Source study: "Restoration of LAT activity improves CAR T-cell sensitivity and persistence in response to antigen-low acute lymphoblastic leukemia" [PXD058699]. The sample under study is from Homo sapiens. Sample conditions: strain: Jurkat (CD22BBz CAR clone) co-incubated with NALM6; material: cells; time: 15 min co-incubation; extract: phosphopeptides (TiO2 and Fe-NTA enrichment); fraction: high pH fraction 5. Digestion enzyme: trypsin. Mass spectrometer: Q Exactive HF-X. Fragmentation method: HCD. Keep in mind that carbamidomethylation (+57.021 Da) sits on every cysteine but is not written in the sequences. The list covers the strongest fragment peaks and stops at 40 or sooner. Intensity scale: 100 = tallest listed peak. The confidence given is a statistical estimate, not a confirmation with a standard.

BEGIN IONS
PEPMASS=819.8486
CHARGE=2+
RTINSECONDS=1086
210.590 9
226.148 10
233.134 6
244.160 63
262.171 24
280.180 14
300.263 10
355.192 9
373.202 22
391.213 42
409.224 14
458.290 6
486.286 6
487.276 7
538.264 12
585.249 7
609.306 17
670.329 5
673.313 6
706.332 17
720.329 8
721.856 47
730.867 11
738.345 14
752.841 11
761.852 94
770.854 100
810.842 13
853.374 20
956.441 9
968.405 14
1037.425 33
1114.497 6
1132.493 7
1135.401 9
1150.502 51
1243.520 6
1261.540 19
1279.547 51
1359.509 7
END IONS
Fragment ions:
280.18 y(2) +EK[Label:2H(4)]
409.22 y(3) +E
538.26 y(4) +E
609.31 y(5) +A
738.35 y(6) +E
853.37 y(7) +D
968.41 y(8) +D
1135.40 y(9) +S[Phospho]
262.17 b(2) +EK[Label:2H(4)]
391.21 b(3) +E
1359.51 b(11)
720.33 y(6)-H2O
1037.43 y(9)-H3PO4
1150.50 y(10)-H3PO4
1279.55 y(11)-H3PO4
706.33 y(12)-H3PO4^2+
244.16 b(2)-H2O
373.20 b(3)-H2O
486.29 b(4)-H2O
487.28 b(4)-NH3
1132.49 b(10)-H3PO4
1261.54 b(11)-H3PO4
770.85 precursor-H3PO4^2+
810.84 precursor-H2O^2+
Proposed peptides:
1) EK[Label:2H(4)]EIS[Phospho]DDEAEEEK[Label:2H(4)] (prob. 0.99)
Mods: a SILAC label on K2, phosphorylation on S5 and a SILAC label on K13
Formula: C62H92[2H]8N15O34P
Intensity explained: 70%
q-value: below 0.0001
Protein match: Heat shock protein HSP 90-beta (HSP90AB1, P08238)
Taxon: Homo sapiens
Observed mass: 1637.683 Da
Residues whose order the peaks leave open: E1-K2, E12-K13